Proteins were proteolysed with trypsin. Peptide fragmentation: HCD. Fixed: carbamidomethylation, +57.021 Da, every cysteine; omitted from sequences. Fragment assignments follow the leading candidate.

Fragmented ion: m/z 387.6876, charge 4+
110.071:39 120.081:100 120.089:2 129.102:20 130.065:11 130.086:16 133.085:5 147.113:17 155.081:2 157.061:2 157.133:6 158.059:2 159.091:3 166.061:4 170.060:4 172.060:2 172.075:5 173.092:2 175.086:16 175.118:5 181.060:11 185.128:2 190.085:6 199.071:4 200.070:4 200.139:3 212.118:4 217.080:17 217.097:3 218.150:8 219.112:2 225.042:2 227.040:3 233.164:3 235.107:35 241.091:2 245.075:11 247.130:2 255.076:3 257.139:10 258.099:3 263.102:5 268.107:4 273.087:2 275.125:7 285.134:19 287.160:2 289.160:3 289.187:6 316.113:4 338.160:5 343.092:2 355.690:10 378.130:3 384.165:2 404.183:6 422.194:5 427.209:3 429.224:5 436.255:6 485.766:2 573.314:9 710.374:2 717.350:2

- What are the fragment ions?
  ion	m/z
imm(H)	110.071
imm(F)	120.081
y1-H2O	129.102
y1-NH3	130.086
y1	147.113
int AL-CO	157.133
int AL	185.128
y2-H2O	200.139
int DE-CO	217.080
y2	218.150
int FA	219.112
a2	235.107
int DE	245.075
int HH-CO	247.130
int FH-CO	257.139
b2	263.102
int HH	275.125
int FH	285.134
y5++	287.160
y3	289.187
int DEA	316.113
y6++	355.690
b3	378.130
int FHH	422.194
int HFAA	427.209
y7++	429.224
y4	436.255
y8++	485.766
y5	573.314
y6	710.374

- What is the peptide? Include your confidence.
  DFDEALFHHFAAK [99%]

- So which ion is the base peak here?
  m/z 120.081: imm(F), the immonium ion of phenylalanine.

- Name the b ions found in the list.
  b2 and b3.